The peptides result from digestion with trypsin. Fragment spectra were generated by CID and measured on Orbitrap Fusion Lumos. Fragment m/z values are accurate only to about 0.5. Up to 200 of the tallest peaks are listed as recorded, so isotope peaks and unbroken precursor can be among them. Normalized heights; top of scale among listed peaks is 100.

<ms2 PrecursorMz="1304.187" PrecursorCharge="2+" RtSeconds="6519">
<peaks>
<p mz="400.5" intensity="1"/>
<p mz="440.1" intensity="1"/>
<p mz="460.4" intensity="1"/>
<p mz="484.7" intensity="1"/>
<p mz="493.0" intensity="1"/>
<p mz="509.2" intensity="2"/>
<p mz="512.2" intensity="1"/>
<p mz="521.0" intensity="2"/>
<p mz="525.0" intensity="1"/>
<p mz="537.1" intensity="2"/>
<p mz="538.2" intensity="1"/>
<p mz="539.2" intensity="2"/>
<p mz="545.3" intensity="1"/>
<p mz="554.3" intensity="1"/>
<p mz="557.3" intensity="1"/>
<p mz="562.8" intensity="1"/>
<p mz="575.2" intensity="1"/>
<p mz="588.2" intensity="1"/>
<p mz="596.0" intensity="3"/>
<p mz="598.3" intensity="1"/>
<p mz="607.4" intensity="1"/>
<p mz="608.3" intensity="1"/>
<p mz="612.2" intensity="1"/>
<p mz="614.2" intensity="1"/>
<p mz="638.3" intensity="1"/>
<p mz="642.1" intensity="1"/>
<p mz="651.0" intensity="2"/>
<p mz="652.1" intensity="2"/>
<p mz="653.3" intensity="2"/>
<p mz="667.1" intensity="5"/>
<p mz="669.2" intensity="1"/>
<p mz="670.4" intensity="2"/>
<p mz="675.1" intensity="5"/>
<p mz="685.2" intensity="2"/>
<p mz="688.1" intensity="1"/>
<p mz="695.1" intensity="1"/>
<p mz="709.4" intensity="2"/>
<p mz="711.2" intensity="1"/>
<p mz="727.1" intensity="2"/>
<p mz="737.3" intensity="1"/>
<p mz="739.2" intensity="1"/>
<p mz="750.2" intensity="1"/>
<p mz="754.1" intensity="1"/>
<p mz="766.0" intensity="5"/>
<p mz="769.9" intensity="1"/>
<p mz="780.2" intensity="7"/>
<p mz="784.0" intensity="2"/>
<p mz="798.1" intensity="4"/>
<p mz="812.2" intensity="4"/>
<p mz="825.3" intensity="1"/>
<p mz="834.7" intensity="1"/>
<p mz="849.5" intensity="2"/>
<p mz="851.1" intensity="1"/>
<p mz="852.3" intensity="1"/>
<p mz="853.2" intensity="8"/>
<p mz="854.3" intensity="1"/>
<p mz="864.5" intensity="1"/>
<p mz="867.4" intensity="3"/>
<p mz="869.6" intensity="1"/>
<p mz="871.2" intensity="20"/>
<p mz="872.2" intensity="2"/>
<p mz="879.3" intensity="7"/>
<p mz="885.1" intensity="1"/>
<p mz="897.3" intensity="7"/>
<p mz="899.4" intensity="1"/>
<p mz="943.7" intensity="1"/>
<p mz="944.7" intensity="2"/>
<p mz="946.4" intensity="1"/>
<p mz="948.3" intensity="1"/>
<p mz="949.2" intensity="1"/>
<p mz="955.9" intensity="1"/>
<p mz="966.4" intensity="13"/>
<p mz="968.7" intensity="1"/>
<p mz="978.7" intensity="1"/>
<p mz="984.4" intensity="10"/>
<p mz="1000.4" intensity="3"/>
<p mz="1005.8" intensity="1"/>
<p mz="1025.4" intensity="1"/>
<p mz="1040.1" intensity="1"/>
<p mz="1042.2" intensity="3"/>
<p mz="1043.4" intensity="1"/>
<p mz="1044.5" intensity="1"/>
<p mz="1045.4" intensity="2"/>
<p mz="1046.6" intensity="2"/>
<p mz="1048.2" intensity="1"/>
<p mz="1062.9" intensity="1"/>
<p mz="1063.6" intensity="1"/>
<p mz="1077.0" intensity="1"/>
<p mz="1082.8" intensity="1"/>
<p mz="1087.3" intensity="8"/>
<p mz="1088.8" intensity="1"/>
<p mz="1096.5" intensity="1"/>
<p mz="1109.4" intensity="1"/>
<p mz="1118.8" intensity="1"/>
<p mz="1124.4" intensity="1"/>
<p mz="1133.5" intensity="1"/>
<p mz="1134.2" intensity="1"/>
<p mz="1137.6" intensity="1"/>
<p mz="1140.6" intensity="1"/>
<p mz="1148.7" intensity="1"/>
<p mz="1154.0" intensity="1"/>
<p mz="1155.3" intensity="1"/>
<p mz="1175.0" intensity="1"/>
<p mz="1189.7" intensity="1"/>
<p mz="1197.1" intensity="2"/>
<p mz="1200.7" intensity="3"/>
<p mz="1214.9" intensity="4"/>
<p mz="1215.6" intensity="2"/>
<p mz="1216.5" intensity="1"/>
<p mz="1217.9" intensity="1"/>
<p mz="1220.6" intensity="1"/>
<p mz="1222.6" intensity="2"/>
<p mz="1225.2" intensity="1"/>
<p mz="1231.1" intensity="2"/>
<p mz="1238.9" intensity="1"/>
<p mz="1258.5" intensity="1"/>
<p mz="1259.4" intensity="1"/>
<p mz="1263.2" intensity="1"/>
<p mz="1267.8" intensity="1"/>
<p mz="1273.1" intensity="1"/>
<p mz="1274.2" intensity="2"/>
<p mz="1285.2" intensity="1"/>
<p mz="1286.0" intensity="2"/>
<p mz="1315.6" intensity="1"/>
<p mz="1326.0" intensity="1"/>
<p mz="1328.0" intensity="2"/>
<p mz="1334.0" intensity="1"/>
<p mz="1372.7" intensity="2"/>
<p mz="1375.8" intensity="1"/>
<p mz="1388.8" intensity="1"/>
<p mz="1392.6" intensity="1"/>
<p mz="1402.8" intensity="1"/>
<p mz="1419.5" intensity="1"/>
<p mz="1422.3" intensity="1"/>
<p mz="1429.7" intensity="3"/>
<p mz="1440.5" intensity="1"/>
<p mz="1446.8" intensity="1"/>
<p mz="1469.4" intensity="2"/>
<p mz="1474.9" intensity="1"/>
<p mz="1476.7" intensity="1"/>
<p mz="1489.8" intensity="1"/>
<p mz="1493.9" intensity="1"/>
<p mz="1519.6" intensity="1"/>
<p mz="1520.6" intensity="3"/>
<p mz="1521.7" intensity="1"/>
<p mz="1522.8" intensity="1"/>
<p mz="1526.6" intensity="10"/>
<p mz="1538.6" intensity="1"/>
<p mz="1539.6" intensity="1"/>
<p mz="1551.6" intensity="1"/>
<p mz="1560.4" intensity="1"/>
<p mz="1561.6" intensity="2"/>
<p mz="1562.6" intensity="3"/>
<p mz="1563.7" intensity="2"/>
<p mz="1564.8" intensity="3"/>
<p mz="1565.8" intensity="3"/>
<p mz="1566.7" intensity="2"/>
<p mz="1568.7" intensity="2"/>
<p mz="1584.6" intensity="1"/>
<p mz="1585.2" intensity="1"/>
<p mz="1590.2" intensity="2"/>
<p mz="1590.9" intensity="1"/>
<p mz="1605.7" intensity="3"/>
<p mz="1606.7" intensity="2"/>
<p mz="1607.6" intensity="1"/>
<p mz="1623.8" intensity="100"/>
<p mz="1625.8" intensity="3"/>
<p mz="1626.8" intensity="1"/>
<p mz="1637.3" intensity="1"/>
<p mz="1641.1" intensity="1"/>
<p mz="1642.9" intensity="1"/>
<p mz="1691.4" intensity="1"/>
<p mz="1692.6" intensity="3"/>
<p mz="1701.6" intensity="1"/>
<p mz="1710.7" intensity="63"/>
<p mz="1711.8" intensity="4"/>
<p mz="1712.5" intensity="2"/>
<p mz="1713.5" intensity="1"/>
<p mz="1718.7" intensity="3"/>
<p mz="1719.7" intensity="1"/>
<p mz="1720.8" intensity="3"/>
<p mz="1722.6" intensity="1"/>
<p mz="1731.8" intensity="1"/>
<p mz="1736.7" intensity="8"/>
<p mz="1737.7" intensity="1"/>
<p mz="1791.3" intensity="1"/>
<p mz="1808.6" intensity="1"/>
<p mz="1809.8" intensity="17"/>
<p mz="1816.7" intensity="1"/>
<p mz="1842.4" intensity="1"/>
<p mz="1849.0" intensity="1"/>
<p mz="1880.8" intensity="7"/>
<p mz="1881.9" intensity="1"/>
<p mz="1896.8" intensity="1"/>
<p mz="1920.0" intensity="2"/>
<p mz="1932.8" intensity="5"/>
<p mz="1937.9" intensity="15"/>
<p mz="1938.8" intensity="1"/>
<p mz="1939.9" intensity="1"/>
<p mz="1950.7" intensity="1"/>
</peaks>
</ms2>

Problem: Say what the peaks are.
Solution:
ion	m/z
y6	675.1
y8	871.2
y9	1000.4
y10	1087.3
y11	1200.7
y13	1372.7
y14	1429.7
y15	1526.6
y16	1623.8
y16++	812.2
y17	1710.7
y18	1809.8
y19	1880.8
y20	1937.9
b10	897.3
b11	984.4
b17	1520.6
b19	1736.7
b21	1932.8
y16-H2O	1605.7
y17-H2O	1692.6
b7-H2O	652.1
b9-H2O	780.2
b10-H2O	879.3
b11-H2O	966.4
b19-H2O	1718.7
y8 isotope	872.2
b17 isotope	1521.7
y16-H2O isotope	1606.7
y17 isotope	1711.8
b19-H2O isotope	1719.7
b19 isotope	1737.7
y19 isotope	1881.9
y20 isotope	1938.8

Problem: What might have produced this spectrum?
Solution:
* EGALSVIGAVSPPGGDISEPVSQATLR - 0.99